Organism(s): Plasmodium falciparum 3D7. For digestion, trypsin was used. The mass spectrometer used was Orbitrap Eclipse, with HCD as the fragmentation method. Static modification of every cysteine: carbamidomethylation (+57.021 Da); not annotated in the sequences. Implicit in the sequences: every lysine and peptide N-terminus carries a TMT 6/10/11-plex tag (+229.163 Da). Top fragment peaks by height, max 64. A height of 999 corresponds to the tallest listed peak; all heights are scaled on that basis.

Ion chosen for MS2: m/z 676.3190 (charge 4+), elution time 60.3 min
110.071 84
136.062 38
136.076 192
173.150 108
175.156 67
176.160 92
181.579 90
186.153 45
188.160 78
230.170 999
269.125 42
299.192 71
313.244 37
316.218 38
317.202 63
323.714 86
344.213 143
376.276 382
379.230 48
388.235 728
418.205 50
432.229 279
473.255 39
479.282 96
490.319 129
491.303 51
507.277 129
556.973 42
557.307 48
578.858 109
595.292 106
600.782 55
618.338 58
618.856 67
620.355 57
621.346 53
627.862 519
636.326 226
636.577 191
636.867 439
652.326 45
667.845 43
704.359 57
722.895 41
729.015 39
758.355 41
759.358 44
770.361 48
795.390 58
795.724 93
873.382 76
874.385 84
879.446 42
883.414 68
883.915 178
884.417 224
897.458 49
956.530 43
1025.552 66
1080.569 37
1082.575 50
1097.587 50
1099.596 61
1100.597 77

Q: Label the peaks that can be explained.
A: 376.276 y1, 490.319 y2, 323.714 y3++, 388.235 y4++, 317.202 b1, 432.229 b2, 595.292 b3, 758.355 b4, 873.382 b5, 379.230 y4-H2O++, 1099.596 y7-H2O, 1100.597 y7-NH3, 136.076 Imm-Y, 230.170 tag ion, 874.385 b5 13C

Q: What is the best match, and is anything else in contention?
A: SDYYDS(ph)REM(ox)LNLDERNK
Conf.: 0.99
Could also be: none found

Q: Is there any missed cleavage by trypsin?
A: Yes: after R7 and R15 (2 in all).

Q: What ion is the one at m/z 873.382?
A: m/z 873.382: b5, the first 5 residues (SDYYD), charge 1+.